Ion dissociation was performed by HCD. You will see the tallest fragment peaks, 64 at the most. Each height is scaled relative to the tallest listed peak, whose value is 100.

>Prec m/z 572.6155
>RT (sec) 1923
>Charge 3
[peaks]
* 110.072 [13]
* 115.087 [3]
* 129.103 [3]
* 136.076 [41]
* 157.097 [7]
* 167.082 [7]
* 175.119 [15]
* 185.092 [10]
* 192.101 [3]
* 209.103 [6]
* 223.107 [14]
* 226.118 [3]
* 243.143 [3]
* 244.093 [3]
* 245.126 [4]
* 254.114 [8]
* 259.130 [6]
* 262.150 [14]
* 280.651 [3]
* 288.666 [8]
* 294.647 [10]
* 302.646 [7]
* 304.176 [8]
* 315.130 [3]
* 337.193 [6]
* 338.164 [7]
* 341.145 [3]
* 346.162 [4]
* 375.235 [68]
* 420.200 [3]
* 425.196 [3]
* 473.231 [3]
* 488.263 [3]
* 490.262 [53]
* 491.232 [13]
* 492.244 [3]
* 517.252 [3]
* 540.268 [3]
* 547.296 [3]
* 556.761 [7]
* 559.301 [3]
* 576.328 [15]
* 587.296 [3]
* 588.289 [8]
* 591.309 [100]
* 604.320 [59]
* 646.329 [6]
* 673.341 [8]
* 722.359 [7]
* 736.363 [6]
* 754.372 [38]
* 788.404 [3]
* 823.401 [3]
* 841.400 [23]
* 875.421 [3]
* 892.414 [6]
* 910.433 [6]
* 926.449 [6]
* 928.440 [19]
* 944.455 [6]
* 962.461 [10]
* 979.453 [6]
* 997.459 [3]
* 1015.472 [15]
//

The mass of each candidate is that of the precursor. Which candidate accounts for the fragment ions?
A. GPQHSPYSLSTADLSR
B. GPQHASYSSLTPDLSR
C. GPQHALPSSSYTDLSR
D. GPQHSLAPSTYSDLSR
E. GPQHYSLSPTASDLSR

C - GPQHALPSSSYTDLSR. Matched b and y ion counts: 6 for A, 7 for B, 16 for C, 9 for D and 5 for E.

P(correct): 0.99
Peak annotations: 110.072 [imm(H)], 136.076 [imm(Y)], 157.097 [internal PS-CO], 167.082 [internal PS-H2O], 175.119 [y_1], 185.092 [internal PS], 209.103 [internal HA], 226.118 [internal PQ], 245.126 [y_2-NH3], 262.150 [y_2], 375.235 [y_3], 420.200 [b_4], 473.231 [b_5-H2O], 490.262 [y_4], 491.232 [b_5], 547.296 [internal PQHAL], 556.761 [y_10^2+], 576.328 [a_6], 587.296 [b_6-NH3], 591.309 [y_5], 604.320 [b_6], 736.363 [y_6-H2O], 754.372 [y_6], 788.404 [b_8], 823.401 [y_7-H2O], 841.400 [y_7], 875.421 [b_9], 910.433 [y_8-H2O], 928.440 [y_8], 944.455 [b_10-H2O], 962.461 [b_10], 997.459 [y_9-H2O], 1015.472 [y_9]